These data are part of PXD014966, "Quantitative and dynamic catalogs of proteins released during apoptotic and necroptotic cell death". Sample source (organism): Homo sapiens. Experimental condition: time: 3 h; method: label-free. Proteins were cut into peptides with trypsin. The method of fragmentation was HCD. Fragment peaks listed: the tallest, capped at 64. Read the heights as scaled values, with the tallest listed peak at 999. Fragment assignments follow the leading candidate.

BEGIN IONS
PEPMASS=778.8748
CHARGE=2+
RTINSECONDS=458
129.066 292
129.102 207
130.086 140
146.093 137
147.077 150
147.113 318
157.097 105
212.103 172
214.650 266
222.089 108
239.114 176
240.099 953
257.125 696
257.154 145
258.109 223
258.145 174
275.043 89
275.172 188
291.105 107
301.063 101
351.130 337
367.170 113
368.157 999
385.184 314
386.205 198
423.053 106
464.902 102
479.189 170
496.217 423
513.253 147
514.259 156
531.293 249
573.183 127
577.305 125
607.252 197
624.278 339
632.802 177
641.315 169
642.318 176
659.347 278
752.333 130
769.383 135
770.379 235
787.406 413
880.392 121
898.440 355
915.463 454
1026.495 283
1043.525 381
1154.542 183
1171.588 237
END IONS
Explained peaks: b(3)-H2O (368.157); b(2)-H2O (240.099); QQ internal (257.125); y(7) (915.463); b(4)-H2O (496.217); y(6) (787.406); y(8) (1043.525); y(7)-NH3 (898.440); b(5)-H2O (624.278); y(1) (147.113); QQQ internal (385.184); y(8)-NH3 (1026.495); y(5) (659.347); y(4) (531.293); y(9) (1171.588); y(6)-NH3 (770.379); b(2) (258.109); y(1)-H2O (129.102); y(3)-NH3 (386.205); y(2) (275.172); y(5)-NH3 (642.318); y(2)-NH3 (258.145); y(4)-NH3 (514.259); y(1)-NH3 (130.086); b(6)-H2O (752.333); b(7)-H2O (880.392)
Likeliest peptide: EQQQQQQQQQQK
Chance of being right: 99%
Also possible: none found
Mass error: +0.7 ppm | Share of listed intensity explained: 69% | Residues the ladder does not order: E1-Q2